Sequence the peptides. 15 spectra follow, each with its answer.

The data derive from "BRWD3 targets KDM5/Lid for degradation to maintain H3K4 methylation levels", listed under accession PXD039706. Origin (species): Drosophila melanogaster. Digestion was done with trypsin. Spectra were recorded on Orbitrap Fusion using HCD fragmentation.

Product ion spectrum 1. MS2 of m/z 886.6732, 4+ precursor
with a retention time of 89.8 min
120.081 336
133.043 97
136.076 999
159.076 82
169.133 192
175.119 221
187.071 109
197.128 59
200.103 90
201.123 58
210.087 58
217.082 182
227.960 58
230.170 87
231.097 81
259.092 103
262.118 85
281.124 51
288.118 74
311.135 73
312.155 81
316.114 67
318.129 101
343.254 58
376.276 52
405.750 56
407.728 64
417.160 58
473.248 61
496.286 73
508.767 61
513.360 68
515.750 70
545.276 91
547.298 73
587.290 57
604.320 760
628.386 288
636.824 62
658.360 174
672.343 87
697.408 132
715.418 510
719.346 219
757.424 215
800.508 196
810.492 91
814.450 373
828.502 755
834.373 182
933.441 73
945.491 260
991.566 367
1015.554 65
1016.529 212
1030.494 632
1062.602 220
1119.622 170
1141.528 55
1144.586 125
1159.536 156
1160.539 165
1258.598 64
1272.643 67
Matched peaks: 136.076 (Imm-Y); 604.320 (y6); 828.502 (b6); 1030.494 (y10); 715.418 (b5); 991.566 (b7); 120.081 (Imm-F); 628.386 (b4); 175.119 (y1); 1062.602 (b8); 719.346 (y7); 800.508 (a6); 169.133 (internal PV-CO); 834.373 (y8); 1119.622 (b9); 1160.539 (y11 iso1); 1159.536 (y11); 697.408 (b5-H2O); 187.071 (internal GE); 259.092 (internal EE); 133.043 (Imm-C(cam)); 810.492 (b6-H2O); 230.170 (whole tag); 262.118 (internal FN); 159.076 (internal TG); 312.155 (internal PVD); 231.097 (internal TE); 288.118 (internal TGE); 547.298 (y5); 933.441 (y9); 515.750 (y10²⁺); 513.360 (b3); 316.114 (internal GEE); 1258.598 (y12); 197.128 (internal PV); 343.254 (b1); 417.160 (internal TGEE); 201.123 (internal SL); 587.290 (y6-NH3); 1141.528 (y11-H2O)
Putative peptide: (tmt)-LGLDSLYAGC(cam)TEVTGEEFNVEPVDDGPGAFR
Match probability: 99%

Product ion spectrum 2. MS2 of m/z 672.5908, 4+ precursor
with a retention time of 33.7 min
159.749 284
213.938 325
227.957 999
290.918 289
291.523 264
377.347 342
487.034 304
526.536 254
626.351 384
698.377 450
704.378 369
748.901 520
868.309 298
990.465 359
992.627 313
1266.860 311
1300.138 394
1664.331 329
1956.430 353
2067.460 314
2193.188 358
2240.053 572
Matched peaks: 748.901 (y11²⁺); 698.377 (y10²⁺); 626.351 (y8²⁺); 704.378 (b5); 990.465 (b8)
Putative peptide: (tmt)-QSTSAGDNNSTGSGGSSDK(tmt)DK(tmt)
Match probability: 90%

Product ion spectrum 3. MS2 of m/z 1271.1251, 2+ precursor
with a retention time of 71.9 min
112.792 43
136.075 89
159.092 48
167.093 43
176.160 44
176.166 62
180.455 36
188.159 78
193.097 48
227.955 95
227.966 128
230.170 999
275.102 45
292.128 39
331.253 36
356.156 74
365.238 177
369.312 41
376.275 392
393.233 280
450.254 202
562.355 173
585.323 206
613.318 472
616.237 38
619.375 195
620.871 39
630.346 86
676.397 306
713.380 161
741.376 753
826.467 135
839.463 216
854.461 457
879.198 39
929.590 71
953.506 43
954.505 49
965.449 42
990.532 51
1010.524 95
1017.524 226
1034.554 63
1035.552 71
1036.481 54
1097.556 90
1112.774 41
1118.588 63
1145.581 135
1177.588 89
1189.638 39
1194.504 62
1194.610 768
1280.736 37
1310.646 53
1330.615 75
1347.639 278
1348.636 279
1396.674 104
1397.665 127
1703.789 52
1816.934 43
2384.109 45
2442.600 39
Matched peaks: 230.170 (whole tag); 1194.610 (y9); 741.376 (b4); 613.318 (b3); 854.461 (b5); 376.275 (y1); 676.397 (y4); 393.233 (b1); 1348.636 (b9 iso1); 1347.639 (b9); 1017.524 (b6); 839.463 (y5); 585.323 (a3); 450.254 (b2); 619.375 (y3); 365.238 (a1); 562.355 (y2); 713.380 (a4); 1145.581 (b7); 826.467 (a5); 1396.674 (y11); 1010.524 (y7); 1097.556 (y8); 136.075 (Imm-Y); 1177.588 (y9-NH3); 1330.615 (b9-NH3); 356.156 (internal PSGN); 954.505 (y6 iso1); 159.092 (Imm-W); 953.506 (y6); 292.128 (internal YQ)
Putative peptide: (tmt)-YGYQLYQSDPSGNYGGWK(tmt)
Match probability: 99%

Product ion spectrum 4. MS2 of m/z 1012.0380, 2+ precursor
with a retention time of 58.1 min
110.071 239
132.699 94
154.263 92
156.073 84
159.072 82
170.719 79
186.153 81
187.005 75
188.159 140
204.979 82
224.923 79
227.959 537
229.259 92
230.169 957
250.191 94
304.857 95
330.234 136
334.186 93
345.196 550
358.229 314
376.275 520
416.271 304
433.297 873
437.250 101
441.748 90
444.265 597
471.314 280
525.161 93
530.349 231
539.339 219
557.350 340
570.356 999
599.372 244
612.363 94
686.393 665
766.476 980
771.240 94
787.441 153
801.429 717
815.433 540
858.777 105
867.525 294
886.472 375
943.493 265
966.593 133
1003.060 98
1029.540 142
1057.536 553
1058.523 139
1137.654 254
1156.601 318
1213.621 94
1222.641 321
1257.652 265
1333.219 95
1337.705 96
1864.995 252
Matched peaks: 230.169 (whole tag); 801.429 (b5); 376.275 (y1); 1222.641 (y8); 358.229 (b1); 471.314 (b2); 599.372 (b3); 539.339 (y2); 330.234 (a1)
Putative peptide: (tmt)-QLQSDPNPNNFYK(tmt)
Match probability: 99%

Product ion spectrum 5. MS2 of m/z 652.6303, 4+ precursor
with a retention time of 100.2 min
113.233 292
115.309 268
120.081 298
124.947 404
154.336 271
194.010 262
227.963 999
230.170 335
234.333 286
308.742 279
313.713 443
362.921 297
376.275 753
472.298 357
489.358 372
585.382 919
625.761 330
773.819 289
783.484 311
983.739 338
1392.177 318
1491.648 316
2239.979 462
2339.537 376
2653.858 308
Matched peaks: 585.382 (b3); 376.275 (y1); 313.713 (y3²⁺); 489.358 (y2); 472.298 (b2); 230.170 (whole tag); 783.484 (b5)
Putative peptide: (tmt)-IEIPTQLEDILGSTELHLK(tmt)
Match probability: 90%

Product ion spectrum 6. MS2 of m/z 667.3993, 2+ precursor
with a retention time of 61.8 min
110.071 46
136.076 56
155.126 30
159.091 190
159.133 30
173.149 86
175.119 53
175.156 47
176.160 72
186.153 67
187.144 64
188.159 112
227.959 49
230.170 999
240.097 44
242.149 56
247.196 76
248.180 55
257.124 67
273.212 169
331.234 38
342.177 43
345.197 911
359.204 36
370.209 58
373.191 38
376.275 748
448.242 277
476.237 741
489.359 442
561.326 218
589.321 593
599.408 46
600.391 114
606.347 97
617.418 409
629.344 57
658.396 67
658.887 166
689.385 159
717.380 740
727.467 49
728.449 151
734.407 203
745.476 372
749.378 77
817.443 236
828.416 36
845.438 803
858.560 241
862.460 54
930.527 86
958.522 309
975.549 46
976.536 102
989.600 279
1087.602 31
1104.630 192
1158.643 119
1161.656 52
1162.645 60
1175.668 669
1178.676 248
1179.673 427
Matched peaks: 230.170 (whole tag); 345.197 (b1); 845.438 (b5); 376.275 (y1); 476.237 (b2); 717.380 (b4); 589.321 (b3); 489.359 (y2); 617.418 (y3); 745.476 (y4); 958.522 (b6); 989.600 (y6); 448.242 (a2); 858.560 (y5); 817.443 (a5); 561.326 (a3); 658.887 (precursor-NH3²⁺); 689.385 (a4); 728.449 (y4-NH3); 600.391 (y3-NH3); 930.527 (a6); 658.396 (precursor-H2O²⁺); 257.124 (internal QQ); 370.209 (internal LQQ); 242.149 (internal LQ); 727.467 (y4-H2O); 599.408 (y3-H2O); 373.191 (internal MLQ); 828.416 (b5-NH3)
Putative peptide: (tmt)-DMLQQIK(tmt)
Match probability: 99%

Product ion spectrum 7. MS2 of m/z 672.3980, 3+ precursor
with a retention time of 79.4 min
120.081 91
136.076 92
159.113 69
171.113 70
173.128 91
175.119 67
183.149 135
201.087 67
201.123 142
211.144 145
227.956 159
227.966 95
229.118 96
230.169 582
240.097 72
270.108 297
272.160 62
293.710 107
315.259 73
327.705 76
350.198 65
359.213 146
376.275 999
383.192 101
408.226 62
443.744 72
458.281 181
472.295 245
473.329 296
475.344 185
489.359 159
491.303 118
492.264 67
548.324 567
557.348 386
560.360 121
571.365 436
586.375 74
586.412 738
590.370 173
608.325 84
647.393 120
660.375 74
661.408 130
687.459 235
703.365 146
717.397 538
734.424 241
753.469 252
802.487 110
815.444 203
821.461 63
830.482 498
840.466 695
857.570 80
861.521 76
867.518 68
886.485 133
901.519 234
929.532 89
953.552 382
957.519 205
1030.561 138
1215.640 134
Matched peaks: 376.275 (y1); 586.412 (y3); 230.169 (whole tag); 717.397 (b5); 830.482 (b6); 687.459 (y4); 901.519 (b7); 489.359 (y2); 359.213 (b1); 1030.561 (b8); 1215.640 (b10); 802.487 (a6); 293.710 (y3²⁺); 857.570 (y6); 660.375 (b4); 272.160 (internal GLT)
Putative peptide: (tmt)-ETLSGLAEQGLTPLK(tmt)
Match probability: 98%

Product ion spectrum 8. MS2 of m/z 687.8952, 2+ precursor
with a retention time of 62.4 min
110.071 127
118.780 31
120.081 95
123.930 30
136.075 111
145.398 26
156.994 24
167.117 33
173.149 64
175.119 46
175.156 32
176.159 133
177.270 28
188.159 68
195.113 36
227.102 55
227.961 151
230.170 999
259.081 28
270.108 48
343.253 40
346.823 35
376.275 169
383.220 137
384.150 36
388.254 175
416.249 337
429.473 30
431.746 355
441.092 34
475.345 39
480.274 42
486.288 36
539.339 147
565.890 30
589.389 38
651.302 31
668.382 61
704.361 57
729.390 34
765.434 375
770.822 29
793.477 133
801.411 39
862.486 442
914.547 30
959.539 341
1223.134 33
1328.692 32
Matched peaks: 230.170 (whole tag); 862.486 (y5); 765.434 (y4); 431.746 (y5²⁺); 959.539 (y6); 416.249 (b1); 388.254 (a1); 376.275 (y1); 539.339 (y2); 383.220 (y4²⁺); 136.075 (Imm-Y); 668.382 (y3); 227.102 (internal PE); 480.274 (y6²⁺); 195.113 (internal PP); 167.117 (internal PP-CO)
Putative peptide: (tmt)-WPPPEYK(tmt)
Match probability: 99%

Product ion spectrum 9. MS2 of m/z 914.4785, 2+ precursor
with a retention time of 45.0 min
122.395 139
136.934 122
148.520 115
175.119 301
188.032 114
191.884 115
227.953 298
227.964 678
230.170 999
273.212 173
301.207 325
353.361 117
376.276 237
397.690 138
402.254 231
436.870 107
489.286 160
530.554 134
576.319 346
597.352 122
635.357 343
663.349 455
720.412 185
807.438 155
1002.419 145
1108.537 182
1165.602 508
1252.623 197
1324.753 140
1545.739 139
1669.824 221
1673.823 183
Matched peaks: 230.170 (whole tag); 1165.602 (y9); 663.349 (b5); 576.319 (b4); 635.357 (a5); 301.207 (b1); 376.276 (y1); 402.254 (b2); 720.412 (y5); 1108.537 (b9); 273.212 (a1); 489.286 (b3); 807.438 (y6)
Putative peptide: (tmt)-ATSSSPNFSSGAEK(tmt)
Match probability: 99%

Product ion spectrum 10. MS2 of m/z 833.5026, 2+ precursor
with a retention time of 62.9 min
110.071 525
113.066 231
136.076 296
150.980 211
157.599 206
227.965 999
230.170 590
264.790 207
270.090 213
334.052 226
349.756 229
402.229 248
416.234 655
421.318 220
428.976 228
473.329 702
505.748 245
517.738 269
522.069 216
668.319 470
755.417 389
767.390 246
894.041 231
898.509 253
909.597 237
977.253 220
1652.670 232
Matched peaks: 473.329 (y2); 416.234 (b2); 230.170 (whole tag); 110.071 (Imm-H); 668.319 (b4); 767.390 (b5)
Putative peptide: (tmt)-ADHDVIISLPK(tmt)
Match probability: 90%

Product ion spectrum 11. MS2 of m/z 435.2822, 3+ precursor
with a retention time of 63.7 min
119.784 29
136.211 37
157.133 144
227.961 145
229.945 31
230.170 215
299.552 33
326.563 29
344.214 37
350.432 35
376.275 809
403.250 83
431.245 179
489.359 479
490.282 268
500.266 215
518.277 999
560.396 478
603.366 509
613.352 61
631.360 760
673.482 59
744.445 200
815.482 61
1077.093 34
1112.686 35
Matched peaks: 518.277 (b4); 376.275 (y1); 631.360 (b5); 603.366 (a5); 489.359 (y2); 560.396 (y3); 490.282 (a4); 230.170 (whole tag); 500.266 (b4-H2O); 744.445 (b6); 431.245 (b3); 403.250 (a3); 613.352 (b5-H2O); 815.482 (b7); 673.482 (y4); 344.214 (b2)
Putative peptide: (tmt)-GGSSLLAIK(tmt)
Match probability: 99%

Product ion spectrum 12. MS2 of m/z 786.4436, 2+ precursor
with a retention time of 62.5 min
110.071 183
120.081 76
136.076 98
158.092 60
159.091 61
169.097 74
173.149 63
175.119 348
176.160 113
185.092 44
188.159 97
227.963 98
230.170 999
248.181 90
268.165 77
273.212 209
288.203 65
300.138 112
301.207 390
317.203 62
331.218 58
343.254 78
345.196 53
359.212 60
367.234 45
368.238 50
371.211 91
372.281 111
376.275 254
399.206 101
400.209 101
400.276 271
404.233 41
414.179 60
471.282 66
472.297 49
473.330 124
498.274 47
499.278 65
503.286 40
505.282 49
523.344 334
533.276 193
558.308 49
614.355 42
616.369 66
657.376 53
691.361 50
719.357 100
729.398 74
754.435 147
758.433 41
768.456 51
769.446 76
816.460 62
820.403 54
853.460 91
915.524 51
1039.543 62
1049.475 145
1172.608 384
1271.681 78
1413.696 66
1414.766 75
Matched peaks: 230.170 (whole tag); 301.207 (b1); 1172.608 (y11); 175.119 (y1); 400.276 (b2); 273.212 (a1); 372.281 (a2); 1271.681 (y12); 816.460 (y8); 158.092 (y1-NH3); 414.179 (internal PC(cam)VG); 915.524 (y9)
Putative peptide: (tmt)-AVPC(cam)VGVSIGVER
Match probability: 90%

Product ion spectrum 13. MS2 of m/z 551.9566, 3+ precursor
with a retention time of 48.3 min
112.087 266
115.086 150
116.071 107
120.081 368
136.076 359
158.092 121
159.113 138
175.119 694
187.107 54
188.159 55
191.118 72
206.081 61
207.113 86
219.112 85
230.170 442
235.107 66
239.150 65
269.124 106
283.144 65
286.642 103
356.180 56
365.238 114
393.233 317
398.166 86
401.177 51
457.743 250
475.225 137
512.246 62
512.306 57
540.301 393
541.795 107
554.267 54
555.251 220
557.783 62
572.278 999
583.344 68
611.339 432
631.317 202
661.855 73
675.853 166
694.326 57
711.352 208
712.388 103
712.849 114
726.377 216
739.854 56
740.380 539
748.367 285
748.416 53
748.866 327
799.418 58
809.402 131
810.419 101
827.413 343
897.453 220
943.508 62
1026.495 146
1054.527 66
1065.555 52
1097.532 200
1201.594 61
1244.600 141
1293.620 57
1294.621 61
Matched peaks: 572.278 (y5); 175.119 (y1); 740.380 (b4); 230.170 (whole tag); 611.339 (b3); 540.301 (b2); 120.081 (Imm-F); 136.076 (Imm-Y); 827.413 (b5); 393.233 (b1); 112.087 (Imm-R-NH3); 457.743 (y8²⁺); 555.251 (y5-NH3); 897.453 (y8-NH3); 711.352 (y6-NH3); 631.317 (y11²⁺); 1097.532 (y10-NH3); 675.853 (b10²⁺); 1026.495 (y9-NH3); 1244.600 (y11-NH3); 159.113 (internal SV-CO); 475.225 (y4); 809.402 (b5-H2O); 158.092 (y1-NH3); 365.238 (a1); 541.795 (b7²⁺); 269.124 (internal PGN); 286.642 (y5²⁺); 712.388 (a4); 810.419 (y7-NH3); 398.166 (internal PGNE); 219.112 (internal FA); 191.118 (internal FA-CO); 583.344 (a3); 557.783 (y10²⁺); 799.418 (a5); 512.306 (a2); 356.180 (y6-NH3²⁺); 187.107 (internal SV); 554.267 (y5-H2O); 1065.555 (b7-NH3); 401.177 (y3-NH3)
Putative peptide: (tmt)-YFAESVRPGNER
Match probability: 99%

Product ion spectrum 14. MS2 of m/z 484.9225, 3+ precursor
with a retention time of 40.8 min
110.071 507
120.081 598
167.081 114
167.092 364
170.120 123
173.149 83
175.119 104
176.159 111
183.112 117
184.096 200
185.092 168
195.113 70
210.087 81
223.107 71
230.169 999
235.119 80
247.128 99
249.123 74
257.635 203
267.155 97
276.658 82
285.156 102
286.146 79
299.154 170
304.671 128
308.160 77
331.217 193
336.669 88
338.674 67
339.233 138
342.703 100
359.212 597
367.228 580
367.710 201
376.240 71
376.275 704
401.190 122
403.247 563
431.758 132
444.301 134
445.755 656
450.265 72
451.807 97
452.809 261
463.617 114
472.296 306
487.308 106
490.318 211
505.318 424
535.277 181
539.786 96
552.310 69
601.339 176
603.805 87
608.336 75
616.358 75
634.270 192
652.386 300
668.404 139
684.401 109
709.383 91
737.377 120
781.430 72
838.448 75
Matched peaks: 230.169 (whole tag); 376.275 (y1); 120.081 (Imm-F); 367.228 (b1); 110.071 (Imm-H); 505.318 (y2); 652.386 (y3); 257.635 (b2²⁺); 299.154 (b3-H2O²⁺); 339.233 (a1); 401.190 (b5²⁺); 737.377 (b5-CH4SO); 487.308 (y2-H2O); 336.669 (b4²⁺); 308.160 (b3²⁺); 838.448 (y5); 608.336 (b4-CH4SO); 450.265 (b2-CH4SO); 781.430 (y4)
Putative peptide: (tmt)-HM(ox)TGEFEK(tmt)
Match probability: 99%

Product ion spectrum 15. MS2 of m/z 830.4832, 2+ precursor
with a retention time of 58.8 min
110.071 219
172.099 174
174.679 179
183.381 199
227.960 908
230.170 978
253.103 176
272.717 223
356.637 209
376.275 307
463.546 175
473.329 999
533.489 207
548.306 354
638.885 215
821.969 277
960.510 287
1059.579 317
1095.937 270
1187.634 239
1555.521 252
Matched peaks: 473.329 (y2); 230.170 (whole tag); 548.306 (b3); 1059.579 (b8); 376.275 (y1); 960.510 (b7); 821.969 (precursor-NH3²⁺); 1187.634 (b9)
Putative peptide: (tmt)-NFGIGQNVQPK(tmt)
Match probability: 99%